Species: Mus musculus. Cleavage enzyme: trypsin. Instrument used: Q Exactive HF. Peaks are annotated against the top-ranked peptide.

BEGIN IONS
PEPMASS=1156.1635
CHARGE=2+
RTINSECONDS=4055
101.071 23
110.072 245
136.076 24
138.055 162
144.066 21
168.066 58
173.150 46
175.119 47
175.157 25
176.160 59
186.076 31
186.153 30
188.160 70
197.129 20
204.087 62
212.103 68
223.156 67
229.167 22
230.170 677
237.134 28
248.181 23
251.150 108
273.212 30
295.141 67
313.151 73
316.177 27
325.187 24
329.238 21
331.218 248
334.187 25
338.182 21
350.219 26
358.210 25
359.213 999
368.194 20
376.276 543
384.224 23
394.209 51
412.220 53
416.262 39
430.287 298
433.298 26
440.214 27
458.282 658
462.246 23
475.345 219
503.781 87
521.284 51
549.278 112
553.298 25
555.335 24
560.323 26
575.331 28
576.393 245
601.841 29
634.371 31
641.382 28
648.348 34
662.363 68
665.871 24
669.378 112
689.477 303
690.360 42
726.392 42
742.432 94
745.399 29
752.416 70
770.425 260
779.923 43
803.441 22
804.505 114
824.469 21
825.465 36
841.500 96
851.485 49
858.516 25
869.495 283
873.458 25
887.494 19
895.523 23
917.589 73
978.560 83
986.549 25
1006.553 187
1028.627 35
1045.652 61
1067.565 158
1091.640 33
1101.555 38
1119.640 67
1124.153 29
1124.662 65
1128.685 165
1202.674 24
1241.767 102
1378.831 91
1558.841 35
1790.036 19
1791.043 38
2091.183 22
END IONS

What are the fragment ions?
y1 +K(tmt)	376.276
y2 +V	475.345
y3 +T	576.393
y4 +I	689.477
y5 +D	804.505
y6 +L	917.589
y7 +Q	1045.652
b1 +(tmt)-E	359.213
b2 +V	458.282
b3 +P	555.335
b4 +N	669.378
b5 +T	770.425
b6 +V	869.495
b7 +H	1006.553
b8 +L	1119.640
b8^2	560.323
y7-17	1028.627
y8-64	1128.685
y9-64	1241.767
y10-64	1378.831
y14-64	1790.036
b5-18	752.416
b6-18	851.485
b9-64	1202.674
b11-18^2	745.399
b12-64	1558.841
a1	331.218
a2	430.287
a4	641.382
a5	742.432
a6	841.500
a7	978.560
a8	1091.640
VP internal	197.129
PN internal	212.103
HL-28 internal	223.156
VH internal	237.134
HL internal	251.150
PNT-18 internal	295.141
PNT internal	313.151
TVH internal	338.182
VHL internal	350.219
VPNT internal	412.220
PNTVH internal	549.278
PNTVHL internal	662.363
imm(Q)	101.071
imm(H)	110.072
tag ion	230.170
y14-64 13C	1791.043

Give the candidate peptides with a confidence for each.
(tmt)-EVPNTVHLM(ox)QLDITVK(tmt)
Estimated confidence: almost certain, 99%